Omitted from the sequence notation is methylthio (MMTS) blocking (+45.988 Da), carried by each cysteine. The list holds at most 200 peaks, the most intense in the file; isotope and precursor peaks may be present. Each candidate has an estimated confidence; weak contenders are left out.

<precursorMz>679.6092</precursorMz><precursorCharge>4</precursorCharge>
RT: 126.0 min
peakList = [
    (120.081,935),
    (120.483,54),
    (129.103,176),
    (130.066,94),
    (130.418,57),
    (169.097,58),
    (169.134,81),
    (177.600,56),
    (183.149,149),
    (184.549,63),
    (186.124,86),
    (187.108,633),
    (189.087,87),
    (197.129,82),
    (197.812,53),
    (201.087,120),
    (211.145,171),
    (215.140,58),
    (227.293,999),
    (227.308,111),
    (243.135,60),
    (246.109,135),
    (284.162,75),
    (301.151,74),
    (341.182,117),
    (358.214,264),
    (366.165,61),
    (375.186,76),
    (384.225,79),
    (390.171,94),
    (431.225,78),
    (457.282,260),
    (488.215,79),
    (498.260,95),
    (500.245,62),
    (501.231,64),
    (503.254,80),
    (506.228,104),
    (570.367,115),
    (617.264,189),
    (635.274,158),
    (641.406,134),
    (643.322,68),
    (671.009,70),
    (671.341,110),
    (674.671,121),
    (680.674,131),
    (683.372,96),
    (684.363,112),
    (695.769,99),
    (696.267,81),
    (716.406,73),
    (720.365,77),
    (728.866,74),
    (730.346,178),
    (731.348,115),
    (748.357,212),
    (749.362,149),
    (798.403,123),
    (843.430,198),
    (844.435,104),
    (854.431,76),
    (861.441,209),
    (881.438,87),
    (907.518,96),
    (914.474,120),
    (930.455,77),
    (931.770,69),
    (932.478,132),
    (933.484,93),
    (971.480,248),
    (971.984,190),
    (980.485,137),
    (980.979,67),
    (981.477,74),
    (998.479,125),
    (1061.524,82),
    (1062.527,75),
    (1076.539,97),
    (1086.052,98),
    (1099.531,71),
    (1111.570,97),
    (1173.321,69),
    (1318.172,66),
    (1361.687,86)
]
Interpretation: SGTIM[+15.9949]ELLAEDGKPVSVDTPLFVIAP (0.90)
PTMs: oxidation on M5 | Elemental formula: C122H199N27O40S | Mass error: -0.4 ppm | Share of listed intensity explained: 55% | Cleavages seen: 9 of 25 | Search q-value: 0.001
Assigned peaks: 120.081 [immonium F], 187.108 [y2], 358.214 [int(PLF)], 457.282 [int(PLFV)], 971.480 [b19-H2O 2+], 748.357 [b7], 861.441 [b8], 843.430 [b8-H2O], 971.984 [b19-H2O 2+ iso1], 617.264 [b6-H2O], 730.346 [b7-H2O], 635.274 [b6], 749.362 [b7 iso1], 980.485 [b19 2+], 246.109 [b3], 641.406 [int(PLFVIA)], 932.478 [b9], 914.474 [b9-H2O], 341.182 [b4-H2O], 570.367 [int(PLFVI)], 731.348 [b7-H2O iso1], 684.363 [b7-CH4SO], 844.435 [b8-H2O iso1], 506.228 [b5], 498.260 [int(PVSVD)], 390.171 [int(IM[+15.9949]E)], 933.484 [b9 iso1], 1061.524 [b10], 503.254 [int(IM[+15.9949]EL)], 488.215 [b5-H2O], 720.365 [a7], 284.162 [int(PVS)], 1062.527 [b10 iso1], 981.477 [b19 2+ iso2], 301.151 [int(DGK)], 980.979 [b19 2+ iso1], 169.097 [y2-H2O]

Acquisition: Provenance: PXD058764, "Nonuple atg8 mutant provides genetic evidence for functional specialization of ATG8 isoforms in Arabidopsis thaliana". Taxon: Arabidopsis thaliana. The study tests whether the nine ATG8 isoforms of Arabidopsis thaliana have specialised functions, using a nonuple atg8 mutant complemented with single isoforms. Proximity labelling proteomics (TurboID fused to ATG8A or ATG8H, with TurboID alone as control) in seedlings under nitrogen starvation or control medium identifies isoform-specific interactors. Seedlings in ½ MS or nitrogen-free ½ MS overnight, 50 µM biotin 1 h; streptavidin pull-down, on-bead trypsin digestion; nanoLC C18 120 min gradient, Orbitrap Exploris 480 DDA with FAIMS (CV −45/−60/−75 V). The sample: strain: Col-0; material: seedlings, 7-day-old; extract: streptavidin pull-down of biotinylated proteins, on-bead trypsin digest. Cleavage enzyme: trypsin. The measurements used Orbitrap Exploris 480 as the mass spectrometer and HCD for fragmentation.